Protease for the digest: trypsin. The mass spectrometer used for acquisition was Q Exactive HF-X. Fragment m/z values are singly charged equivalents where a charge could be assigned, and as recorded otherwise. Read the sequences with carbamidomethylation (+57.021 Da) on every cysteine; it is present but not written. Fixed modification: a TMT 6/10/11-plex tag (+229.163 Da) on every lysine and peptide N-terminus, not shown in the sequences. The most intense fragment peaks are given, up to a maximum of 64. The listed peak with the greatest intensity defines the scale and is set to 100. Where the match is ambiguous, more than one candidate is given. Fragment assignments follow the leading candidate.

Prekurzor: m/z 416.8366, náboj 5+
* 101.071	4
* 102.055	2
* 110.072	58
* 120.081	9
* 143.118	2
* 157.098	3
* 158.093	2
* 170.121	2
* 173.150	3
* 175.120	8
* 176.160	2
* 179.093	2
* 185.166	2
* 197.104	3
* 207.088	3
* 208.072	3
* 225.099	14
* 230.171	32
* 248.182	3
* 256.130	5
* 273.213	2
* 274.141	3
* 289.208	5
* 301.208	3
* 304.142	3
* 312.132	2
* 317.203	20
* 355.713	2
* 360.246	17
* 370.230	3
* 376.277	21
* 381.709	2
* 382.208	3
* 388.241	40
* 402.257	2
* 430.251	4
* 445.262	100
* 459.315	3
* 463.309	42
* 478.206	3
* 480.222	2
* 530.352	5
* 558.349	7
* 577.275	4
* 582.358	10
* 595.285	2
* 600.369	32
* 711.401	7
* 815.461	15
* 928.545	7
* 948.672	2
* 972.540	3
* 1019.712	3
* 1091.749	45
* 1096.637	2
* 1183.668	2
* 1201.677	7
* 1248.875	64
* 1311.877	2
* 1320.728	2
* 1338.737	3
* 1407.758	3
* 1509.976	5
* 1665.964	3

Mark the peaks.
376.277	y1 +K
463.309	y2 +S
600.369	y3 +H
815.461	y5 +SQ
928.545	y6 +I
1201.677	y9 +SSV
1338.737	y10 +H
317.203	b1 +S
388.241	b2 +A
445.262	b3 +G
558.349	b4 +L
582.358	y3-H2O
711.401	y4-NH3
355.713	y4-H2O²⁺
1096.637	y8-H2O
1183.668	y9-H2O
1320.728	y10-H2O
1407.758	y11-H2O
370.230	b2-H2O
289.208	a1
360.246	a2
530.352	a4
197.104	internal SH-CO
207.088	internal SH-H2O
225.099	internal SH
256.130	internal SSV-H2O
274.141	internal SSV
312.132	internal SHS
595.285	internal PSHSSV
101.071	immonium Q
110.072	immonium H
230.171	cleaved tag

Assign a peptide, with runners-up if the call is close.
SAGLPSHSSVISQHSK (high)

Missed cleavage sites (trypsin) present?
No missed cleavages.

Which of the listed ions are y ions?
y1, y2, y3, y5, y6, y9 and y10.